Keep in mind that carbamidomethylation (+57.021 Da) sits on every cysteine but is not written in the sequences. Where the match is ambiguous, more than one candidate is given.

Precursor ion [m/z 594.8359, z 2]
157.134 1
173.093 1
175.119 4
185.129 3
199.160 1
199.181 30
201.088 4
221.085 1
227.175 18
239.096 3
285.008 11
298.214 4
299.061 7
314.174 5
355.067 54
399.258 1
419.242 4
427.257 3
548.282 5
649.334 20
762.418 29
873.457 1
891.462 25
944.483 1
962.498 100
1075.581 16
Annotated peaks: int. LA-CO = 157.134, int. AE-CO = 173.093, y1+ = 175.119, int. LA = 185.129, a2+ = 199.181, int. AE = 201.088, b2+ = 227.175, b3+ = 298.214, int. LAE = 314.174, a4+ = 399.258, y3+ = 419.242, b4+ = 427.257, y4+ = 548.282, y5+ = 649.334, y6+ = 762.418, y7-H2O+ = 873.457, y7+ = 891.462, y8-H2O+ = 944.483, y8+ = 962.498, y9+ = 1075.581
Best match: ILAELTEMIR
Certainty: 99%
Molecular formula: C52H93N13O16S | Precursor error: -1.0 ppm | Backbone bonds with an ion: 8 of 9 | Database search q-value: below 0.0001 | Neutral mass: 1187.657 Da

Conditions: Species listed for the study: Spodoptera frugiperda and Trichoplusia ni. Conditions of this sample: strain: High Five; material: cells; extract: tryptic peptides, high pH reversed-phase prefractionated; method: MaxQuant Andromeda peak list, HCD FTMS. Digested with trypsin. Processing: isotope clusters collapsed and converted to charge 1; other peaks left as measured.